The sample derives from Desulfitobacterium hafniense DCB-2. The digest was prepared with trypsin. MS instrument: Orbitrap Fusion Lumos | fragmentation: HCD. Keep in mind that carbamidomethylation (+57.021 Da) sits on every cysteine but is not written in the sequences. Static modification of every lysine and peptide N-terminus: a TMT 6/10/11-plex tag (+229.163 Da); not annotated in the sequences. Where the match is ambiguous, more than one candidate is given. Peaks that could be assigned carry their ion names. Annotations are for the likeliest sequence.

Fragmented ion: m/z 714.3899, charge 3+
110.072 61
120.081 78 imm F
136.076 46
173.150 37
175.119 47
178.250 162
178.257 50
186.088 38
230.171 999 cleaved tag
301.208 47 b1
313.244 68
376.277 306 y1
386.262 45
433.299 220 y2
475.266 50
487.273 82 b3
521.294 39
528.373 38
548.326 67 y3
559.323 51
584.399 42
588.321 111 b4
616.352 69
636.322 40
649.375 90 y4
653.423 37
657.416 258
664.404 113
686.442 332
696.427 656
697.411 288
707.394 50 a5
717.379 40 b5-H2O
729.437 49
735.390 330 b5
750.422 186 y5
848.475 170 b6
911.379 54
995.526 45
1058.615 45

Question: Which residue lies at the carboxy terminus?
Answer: The residue is lysine (K).

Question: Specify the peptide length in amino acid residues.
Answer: The peptide has 17 residues.

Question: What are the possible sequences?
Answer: AADTFITGTNAVTTDGK
Confidence in the match: almost certain

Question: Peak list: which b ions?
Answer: b1, b3, b4, b5 and b6.

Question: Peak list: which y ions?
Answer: y1, y2, y3, y4 and y5.

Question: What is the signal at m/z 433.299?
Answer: The annotation at m/z 433.299 is y2, which stands for the last 2 residues (GK), charge 1+.

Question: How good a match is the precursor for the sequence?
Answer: Compared with the calculated m/z (714.3879), the error amounts to +2.9 ppm.